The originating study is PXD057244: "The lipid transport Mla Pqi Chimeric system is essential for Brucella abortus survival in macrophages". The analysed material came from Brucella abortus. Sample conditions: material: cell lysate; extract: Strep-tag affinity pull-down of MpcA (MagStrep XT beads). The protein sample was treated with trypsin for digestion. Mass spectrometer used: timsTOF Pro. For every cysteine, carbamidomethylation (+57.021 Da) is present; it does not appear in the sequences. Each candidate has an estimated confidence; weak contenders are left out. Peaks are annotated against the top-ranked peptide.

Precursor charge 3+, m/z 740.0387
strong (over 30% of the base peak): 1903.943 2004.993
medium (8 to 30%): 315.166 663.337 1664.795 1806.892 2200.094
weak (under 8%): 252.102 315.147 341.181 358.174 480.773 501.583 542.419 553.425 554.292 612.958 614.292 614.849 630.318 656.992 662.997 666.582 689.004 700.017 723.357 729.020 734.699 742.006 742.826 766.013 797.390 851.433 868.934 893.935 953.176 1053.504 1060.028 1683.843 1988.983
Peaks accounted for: 358.174 y3 +HTT, 797.390 y15++, 1664.795 y16 +A, 1806.892 y18 +AA, 1903.943 y19 +P, 2004.993 y20 +T, 1060.028 y21++ +N, 315.166 b3 +VNT, 554.292 b6 +PAA, 341.181 int TPAA
Peptide: VNTPAAAPRPAVQNNNSGTHTT - good
PTMs: none; Theoretical neutral mass: 2217.0887 Da; Error: +2.5 ppm; Matched intensity: 60%; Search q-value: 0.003; From protein: GcrA cell cycle regulator (BruAb1_0325, Q57F59); Species: Brucella abortus; Peptide ends: one end was not made by the enzyme